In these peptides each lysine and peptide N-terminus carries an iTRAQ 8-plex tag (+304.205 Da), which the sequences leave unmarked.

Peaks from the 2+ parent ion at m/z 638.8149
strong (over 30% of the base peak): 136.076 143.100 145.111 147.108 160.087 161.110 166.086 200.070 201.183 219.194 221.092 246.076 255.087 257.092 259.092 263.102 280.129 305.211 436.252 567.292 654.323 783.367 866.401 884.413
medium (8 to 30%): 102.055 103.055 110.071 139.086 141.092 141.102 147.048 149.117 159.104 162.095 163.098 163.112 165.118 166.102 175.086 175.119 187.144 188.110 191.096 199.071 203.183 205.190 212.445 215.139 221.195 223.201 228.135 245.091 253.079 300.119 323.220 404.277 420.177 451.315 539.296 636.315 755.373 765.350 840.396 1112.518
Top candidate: MMSETLNF [secure, 99%]
Theoretical neutral mass: 1275.6146 Da
Precursor mass error: +0.5 ppm
Explained intensity: 33%
Bond coverage: 7 of 7
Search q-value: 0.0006
Organism: Acanthochromis polyacanthus
Measured neutral mass: 1275.615 Da
Residues the ladder does not order: none
Matched peaks:
mz,ion
436.252,b1
567.292,b2
866.401,b5-H2O
783.367,b4
166.086,y1
884.413,b5
263.102,y2-NH3
305.211,whole tag
654.323,b3
280.129,y2
102.055,imm. E
636.315,b3-H2O
765.350,b4-H2O
755.373,a4
539.296,a2

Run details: Sampled organism(s): Acanthochromis polyacanthus. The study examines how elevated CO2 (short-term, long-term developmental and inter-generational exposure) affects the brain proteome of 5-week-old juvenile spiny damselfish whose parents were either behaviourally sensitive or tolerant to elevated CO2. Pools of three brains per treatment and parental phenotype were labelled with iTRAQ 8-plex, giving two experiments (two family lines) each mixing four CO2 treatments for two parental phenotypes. The peptides result from digestion with trypsin. MS/MS acquired on Q Exactive HF.